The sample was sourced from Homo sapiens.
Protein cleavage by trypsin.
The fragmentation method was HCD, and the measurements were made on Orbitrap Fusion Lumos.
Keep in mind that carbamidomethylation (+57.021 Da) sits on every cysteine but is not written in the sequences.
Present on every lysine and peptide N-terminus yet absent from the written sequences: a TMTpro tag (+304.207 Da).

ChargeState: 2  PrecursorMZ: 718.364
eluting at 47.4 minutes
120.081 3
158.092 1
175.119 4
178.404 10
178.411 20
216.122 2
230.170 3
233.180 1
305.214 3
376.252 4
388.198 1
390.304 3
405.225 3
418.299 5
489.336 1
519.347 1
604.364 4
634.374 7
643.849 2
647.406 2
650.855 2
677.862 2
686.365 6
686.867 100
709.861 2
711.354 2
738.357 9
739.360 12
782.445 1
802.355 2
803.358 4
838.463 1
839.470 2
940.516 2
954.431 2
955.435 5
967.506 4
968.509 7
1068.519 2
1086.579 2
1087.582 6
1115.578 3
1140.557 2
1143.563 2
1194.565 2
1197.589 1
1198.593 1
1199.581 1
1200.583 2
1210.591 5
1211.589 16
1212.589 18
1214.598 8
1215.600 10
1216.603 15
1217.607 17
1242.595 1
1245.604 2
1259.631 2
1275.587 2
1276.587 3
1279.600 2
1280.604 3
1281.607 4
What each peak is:
175.119: y1 +R
802.355: y6
418.299: b1 +I
519.347: b2 +T
634.374: b3 +D
838.463: b5 +FG
967.506: b6 +E
158.092: y1-NH3
405.225: y3-CH4SO
738.357: y6-CH4SO
954.431: y8-CH4SO
390.304: a1
686.365: prec-CH4SO++
120.081: imm. F
305.214: intact tag
Call: ITDFGEFM[+15.9949]R - probable, 90%
Chemical formula: C58[13C]7H99N13[15N]2O19S; Calculated mass: 1434.7138 Da; Share of listed intensity explained: 15%; Bond coverage: 6 of 8; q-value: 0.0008; From protein: Integrator complex subunit 13 (INTS13, Q9NVM9); Neutral mass: 1434.713 Da